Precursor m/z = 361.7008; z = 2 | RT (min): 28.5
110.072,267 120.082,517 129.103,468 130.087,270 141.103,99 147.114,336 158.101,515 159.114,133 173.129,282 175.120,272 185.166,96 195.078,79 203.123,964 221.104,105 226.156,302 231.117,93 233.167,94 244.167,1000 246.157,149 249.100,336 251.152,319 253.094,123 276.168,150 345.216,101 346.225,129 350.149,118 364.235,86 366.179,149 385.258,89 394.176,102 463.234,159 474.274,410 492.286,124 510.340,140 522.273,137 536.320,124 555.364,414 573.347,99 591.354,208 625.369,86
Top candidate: MVFTPK [99%]
Modifications: none
Chemical formula: C34H55N7O8S
Share of listed intensity explained: 51%
Residues whose order the peaks leave open: none
Ions assigned:
244.17	y2
203.12	a2
120.08	imm(F)
129.10	y1-H2O
474.27	y4-H2O
147.11	y1
226.16	y2-H2O
130.09	y1-NH3
591.35	y5
492.29	y4
345.22	y3
573.35	y5-H2O
231.12	b2

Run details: Derived from Homo sapiens. The proteins had been digested by trypsin. Ions fragmented via HCD.